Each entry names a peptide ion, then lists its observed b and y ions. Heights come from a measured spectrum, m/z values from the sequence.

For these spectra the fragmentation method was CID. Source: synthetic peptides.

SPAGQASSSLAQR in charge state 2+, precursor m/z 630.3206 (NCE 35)
(185.092 3.0) = b2
(256.129 9.0) = b3
(303.178 9.0) = y2
(313.151 6.0) = b4
(374.215 26.0) = y3
(441.209 23.0) = b5
(474.249 3.0) = y9(2+)
(487.299 25.0) = y4
(502.760 3.0) = y10(2+)
(512.246 21.0) = b6
(538.278 8.0) = y11(2+)
(574.331 25.0) = y5
(586.805 45.0) = y12(2+)
(599.278 12.0) = b7
(661.363 36.0) = y6
(686.310 5.0) = b8
(748.395 87.0) = y7
(773.342 5.0) = b9
(819.432 100.0) = y8
(886.427 16.0) = b10
(947.490 23.0) = y9
(957.464 5.0) = b11
(1004.512 40.0) = y10
(1075.549 18.0) = y11
(1085.522 8.0) = b12

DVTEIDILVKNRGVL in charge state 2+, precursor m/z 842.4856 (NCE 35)
(288.192 2.0) = y3
(316.150 4.0) = b3
(444.293 4.0) = y4
(445.193 12.1) = b4
(506.337 5.1) = y9(2+)
(558.277 40.4) = b5
(563.851 6.1) = y10(2+)
(620.843 16.2) = b11(2+)
(673.304 17.2) = b6
(684.914 6.1) = y12(2+)
(686.431 56.5) = y6
(698.893 22.2) = b12(2+)
(727.404 15.1) = b13(2+)
(735.438 20.2) = y13(2+)
(776.938 17.2) = b14(2+)
(784.972 100.0) = y14(2+)
(785.499 93.9) = y7
(786.388 46.5) = b7
(898.583 48.5) = y8
(899.472 30.3) = b8
(998.540 21.2) = b9
(1011.667 37.4) = y9
(1126.635 46.5) = b10
(1239.778 17.2) = y11
(1240.678 9.1) = b11
(1368.821 5.1) = y12
(1469.869 3.0) = y13

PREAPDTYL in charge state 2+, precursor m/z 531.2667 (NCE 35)
(254.161 2.0) = b2
(295.165 19.0) = y2
(333.664 2.0) = b6(2+)
(383.204 2.0) = b3
(384.188 10.0) = b7(2+)
(396.213 4.0) = y3
(454.241 16.0) = b4
(465.719 100.0) = b8(2+)
(551.294 1.0) = b5
(608.293 12.0) = y5
(666.321 16.0) = b6
(767.368 47.0) = b7
(930.432 21.0) = b8

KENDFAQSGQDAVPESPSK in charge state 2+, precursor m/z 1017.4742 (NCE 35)
(331.198 8.0) = y3
(418.230 17.0) = y4
(487.215 8.0) = b4
(529.262 1.0) = y10(2+)
(547.272 1.0) = y5
(634.283 2.0) = b5
(644.325 100.0) = y6
(646.281 7.0) = b12(2+)
(705.320 4.0) = b6
(743.393 7.0) = y7
(744.342 3.0) = b14(2+)
(814.430 19.0) = y8
(833.379 6.0) = b7
(920.411 3.0) = b8
(929.457 5.0) = y9
(944.421 1.0) = b18(2+)
(953.427 2.0) = y18(2+)
(977.432 2.0) = b9
(1057.516 1.0) = y10
(1105.491 3.0) = b10
(1114.537 8.0) = y11
(1201.570 12.0) = y12
(1220.518 15.0) = b11
(1291.555 6.0) = b12
(1329.628 4.0) = y13
(1390.623 78.0) = b13
(1400.665 6.0) = y14
(1547.734 11.0) = y15
(1616.719 6.0) = b15
(1662.761 1.0) = y16
(1703.751 4.0) = b16

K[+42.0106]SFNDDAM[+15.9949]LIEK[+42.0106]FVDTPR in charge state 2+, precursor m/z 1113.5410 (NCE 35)
(373.219 4.0) = y3
(405.213 1.0) = b3
(488.246 5.0) = y4
(519.256 1.0) = b4
(573.811 6.0) = y9(2+)
(587.315 9.0) = y5
(597.279 2.0) = b10(2+)
(630.353 5.0) = y10(2+)
(634.283 3.0) = b5
(703.871 6.0) = y11(2+)
(734.383 16.0) = y6
(739.390 2.0) = y12(2+)
(746.853 2.0) = b12(2+)
(749.310 4.0) = b6
(796.903 3.0) = y13(2+)
(820.347 4.0) = b7
(854.417 2.0) = y14(2+)
(869.921 4.0) = b14(2+)
(904.489 16.0) = y7
(911.438 4.0) = y15(2+)
(927.435 51.0) = b15(2+)
(967.383 7.0) = b8
(977.959 7.0) = b16(2+)
(984.972 5.0) = y16(2+)
(1026.485 7.0) = b17(2+)
(1028.488 26.0) = y17(2+)
(1033.531 36.0) = y8
(1080.467 100.0) = b9
(1146.615 14.0) = y9
(1193.551 8.0) = b10
(1259.699 9.0) = y10
(1322.593 3.0) = b11
(1406.735 7.0) = y11
(1477.772 8.0) = y12
(1492.699 4.0) = b12
(1592.799 4.0) = y13
(1639.767 3.0) = b13
(1707.826 2.0) = y14
(1738.836 4.0) = b14
(1821.869 3.0) = y15
(1853.863 4.0) = b15
(1954.910 2.0) = b16
(1968.937 1.0) = y16

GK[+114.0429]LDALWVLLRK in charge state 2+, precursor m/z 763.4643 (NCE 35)
(300.167 23.0) = b2
(303.214 15.0) = y2
(356.703 7.0) = b6(2+)
(413.251 16.0) = b3
(416.298 20.0) = y3
(449.743 3.0) = b7(2+)
(464.311 2.0) = y7(2+)
(499.277 5.0) = b8(2+)
(499.829 12.0) = y8(2+)
(528.278 21.0) = b4
(529.382 59.0) = y4
(555.819 5.0) = b9(2+)
(557.343 14.0) = y9(2+)
(599.315 27.0) = b5
(612.361 7.0) = b10(2+)
(613.885 53.0) = y10(2+)
(628.450 100.0) = y5
(690.411 48.0) = b11(2+)
(712.399 51.0) = b6
(734.954 55.0) = y11(2+)
(814.530 89.0) = y6
(898.478 31.0) = b7
(927.614 35.0) = y7
(997.547 39.0) = b8
(998.651 77.0) = y8
(1110.631 16.0) = b9
(1113.678 49.0) = y9
(1223.715 19.0) = b10
(1226.762 62.0) = y10
(1379.816 9.0) = b11

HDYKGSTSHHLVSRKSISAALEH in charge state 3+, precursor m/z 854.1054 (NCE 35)
(253.093 9.0) = b2
(285.119 2.0) = y2
(398.203 10.0) = y3
(416.156 6.0) = b3
(469.241 2.0) = y4
(540.278 3.0) = y5
(544.251 4.0) = b4
(575.755 2.0) = b10(2+)
(599.831 2.0) = y11(2+)
(601.273 2.0) = b5
(627.310 4.0) = y6
(632.297 4.0) = b11(2+)
(649.365 2.0) = y12(2+)
(681.831 2.0) = b12(2+)
(688.305 3.0) = b6
(705.907 1.0) = y13(2+)
(725.347 4.0) = b13(2+)
(740.394 7.0) = y7
(774.436 5.0) = y14(2+)
(789.353 5.0) = b7
(803.398 7.0) = b14(2+)
(827.426 11.0) = y8
(867.445 5.0) = b15(2+)
(876.385 2.0) = b8
(886.482 4.0) = y16(2+)
(910.961 1.0) = b16(2+)
(937.006 4.0) = y17(2+)
(955.521 4.0) = y9
(967.503 6.0) = b17(2+)
(980.522 6.0) = y18(2+)
(1009.032 44.0) = y19(2+)
(1011.019 3.0) = b18(2+)
(1013.444 7.0) = b9
(1046.538 4.0) = b19(2+)
(1073.080 28.0) = y20(2+)
(1082.056 9.0) = b20(2+)
(1111.622 1.0) = y10
(1138.598 35.0) = b21(2+)
(1150.502 1.0) = b10
(1154.611 81.0) = y21(2+)
(1198.654 2.0) = y11
(1203.120 100.0) = b22(2+)
(1212.125 14.0) = y22(2+)
(1263.587 1.0) = b11
(1297.722 3.0) = y12

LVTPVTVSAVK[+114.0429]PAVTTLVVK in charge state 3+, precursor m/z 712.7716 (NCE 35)
(213.160 5.0) = b2
(246.181 1.0) = y2
(314.207 12.0) = b3
(345.250 1.0) = y3
(411.260 2.0) = b4
(458.334 1.0) = y4
(464.297 22.0) = y9(2+)
(510.329 4.0) = b5
(559.381 2.0) = y5
(585.366 25.0) = y10(2+)
(605.364 6.0) = b11(2+)
(611.376 5.0) = b6
(634.900 8.0) = y11(2+)
(660.429 9.0) = y6
(670.419 4.0) = y12(2+)
(689.409 4.0) = b13(2+)
(738.943 2.0) = b14(2+)
(759.497 5.0) = y7
(763.469 4.0) = y14(2+)
(789.467 2.0) = b15(2+)
(797.477 2.0) = b8
(813.993 7.0) = y15(2+)
(830.535 4.0) = y8
(863.527 7.0) = y16(2+)
(868.514 4.0) = b9
(896.533 4.0) = b17(2+)
(912.054 73.0) = y17(2+)
(927.587 62.0) = y9
(946.067 2.0) = b18(2+)
(962.578 100.0) = y18(2+)
(967.582 9.0) = b10
(995.601 3.0) = b19(2+)
(1012.112 3.0) = y19(2+)
(1169.725 2.0) = y10
(1209.720 3.0) = b11
(1268.794 1.0) = y11

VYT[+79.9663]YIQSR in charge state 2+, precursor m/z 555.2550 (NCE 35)
(175.119 4.0) = y1
(262.151 29.0) = y2
(263.139 43.0) = b2
(333.682 4.0) = y5(2+)
(390.210 87.0) = y3
(444.153 29.0) = b3
(503.294 80.0) = y4
(607.216 9.0) = b4
(666.357 61.0) = y5
(720.300 14.0) = b5
(847.371 100.0) = y6
(848.359 42.0) = b6
(935.391 1.0) = b7
(1010.434 8.0) = y7

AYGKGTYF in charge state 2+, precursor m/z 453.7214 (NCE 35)
(166.086 26.0) = y1
(235.108 25.0) = b2
(292.129 2.0) = b3
(329.150 5.0) = y2
(371.182 15.0) = b7(2+)
(418.203 8.0) = y7(2+)
(420.224 2.0) = b4
(487.219 1.0) = y4
(578.293 5.0) = b6
(615.314 2.0) = y5
(672.335 100.0) = y6
(741.357 42.0) = b7
(835.398 3.0) = y7

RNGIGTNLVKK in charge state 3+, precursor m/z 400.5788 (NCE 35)
(136.079 3.7) = b2(2+)
(147.113 25.9) = y1
(221.132 3.7) = b4(2+)
(244.184 11.1) = y4(2+)
(271.151 7.4) = b2
(275.208 22.2) = y2
(300.167 11.1) = b6(2+)
(301.205 33.3) = y5(2+)
(328.173 85.2) = b3
(351.729 29.6) = y6(2+)
(357.188 11.1) = b7(2+)
(374.276 100.0) = y3
(380.240 81.5) = y7(2+)
(413.730 29.6) = b8(2+)
(441.257 77.8) = b4
(487.360 51.9) = y4
(498.278 59.3) = b5
(522.314 7.4) = y10(2+)
(527.312 29.6) = b10(2+)
(599.326 22.2) = b6
(601.403 55.6) = y5
(702.451 7.4) = y6
(713.369 37.0) = b7
(759.472 29.6) = y7
(826.453 7.4) = b8
(925.521 14.8) = b9

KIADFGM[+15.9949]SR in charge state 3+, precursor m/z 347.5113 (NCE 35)
(121.597 2.9) = b2(2+)
(175.119 10.0) = y1
(205.097 24.3) = y3(2+)
(233.608 61.4) = y4(2+)
(242.186 8.6) = b2
(262.151 88.6) = y2
(288.163 14.3) = b5(2+)
(307.142 64.3) = y5(2+)
(313.223 10.0) = b3
(316.674 82.9) = b6(2+)
(364.655 11.4) = y6(2+)
(390.191 87.2) = b7(2+)
(400.174 17.1) = y7(2+)
(409.186 100.0) = y3
(428.250 95.7) = b4
(433.707 5.7) = b8(2+)
(456.716 5.7) = y8(2+)
(466.208 88.6) = y4
(575.319 41.4) = b5
(613.276 2.9) = y5
(632.340 18.6) = b6